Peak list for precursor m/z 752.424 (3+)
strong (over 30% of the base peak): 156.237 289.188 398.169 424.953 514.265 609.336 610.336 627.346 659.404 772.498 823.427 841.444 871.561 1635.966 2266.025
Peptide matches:
#1 QASGAVIVDVEDTVVLATVVAAK (90%)
Molecular formula: C99H171N25O34 | From protein: Polyribonucleotide nucleotidyltransferase (pnp, Q1LPW7) | Location: 28-50 | Residues the ladder does not order: Q1-V6, V8-D9, V10-V14, A17-V20, A21-K23
Explained peaks:
* 289.188 = y3
* 398.169 = b5-NH3
* 514.265 = b6
* 609.336 = b7-H2O
* 627.346 = b7
* 659.404 = y7
* 772.498 = y8
* 823.427 = b9-H2O
* 841.444 = b9
* 871.561 = y9

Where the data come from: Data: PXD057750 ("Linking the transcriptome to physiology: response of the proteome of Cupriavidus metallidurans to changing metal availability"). The sample material stems from Cupriavidus metallidurans CH34. Recorded for this sample: medium: Tris-buffered mineral salt medium with sodium gluconate. Digestion enzyme: trypsin. Run on Orbitrap Exploris 480, fragmented with HCD.